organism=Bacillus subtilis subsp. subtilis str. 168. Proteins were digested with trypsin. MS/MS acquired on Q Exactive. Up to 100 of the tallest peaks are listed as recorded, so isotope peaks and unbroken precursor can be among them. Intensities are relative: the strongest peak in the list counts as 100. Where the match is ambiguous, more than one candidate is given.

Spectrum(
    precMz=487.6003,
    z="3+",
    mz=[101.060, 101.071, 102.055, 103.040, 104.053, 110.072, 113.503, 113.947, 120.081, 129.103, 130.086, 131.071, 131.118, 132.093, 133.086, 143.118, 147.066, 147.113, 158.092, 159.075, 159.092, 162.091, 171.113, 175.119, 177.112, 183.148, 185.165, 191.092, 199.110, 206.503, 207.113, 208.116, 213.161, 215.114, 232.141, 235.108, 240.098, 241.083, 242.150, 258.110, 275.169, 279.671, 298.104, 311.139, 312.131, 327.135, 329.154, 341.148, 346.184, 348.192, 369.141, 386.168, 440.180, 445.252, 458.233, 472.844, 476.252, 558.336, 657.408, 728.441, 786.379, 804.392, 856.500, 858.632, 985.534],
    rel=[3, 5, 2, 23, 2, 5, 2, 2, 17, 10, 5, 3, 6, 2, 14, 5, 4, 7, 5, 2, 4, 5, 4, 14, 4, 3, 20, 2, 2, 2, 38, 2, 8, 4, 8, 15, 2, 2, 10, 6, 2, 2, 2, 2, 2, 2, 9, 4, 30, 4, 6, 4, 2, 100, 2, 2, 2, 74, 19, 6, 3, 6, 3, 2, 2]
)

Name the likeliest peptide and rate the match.
SFLQEGAAVIVNGR
Est. probability: 99%
Other candidates: -

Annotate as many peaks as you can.
immonium Q = 101.071, immonium E = 102.055, immonium F = 120.081, internal AV-CO = 143.118, y1-NH3 = 158.092, internal AV = 171.113, y1 = 175.119, internal VI-CO = 185.165, a2 = 207.113, a2 isotope = 208.116, internal VI = 213.161, y2-NH3 = 215.114, y2 = 232.141, b2 = 235.108, internal QE-H2O = 240.098, internal LQ = 242.150, internal QE = 258.110, y5++ = 279.671, y3-NH3 = 329.154, y3 = 346.184, b3 = 348.192, internal QEGA = 386.168, y4 = 445.252, b4 = 476.252, y5 = 558.336, y6 = 657.408, y7 = 728.441, b8-H2O = 786.379, b8 = 804.392, y9 = 856.500, y10 = 985.534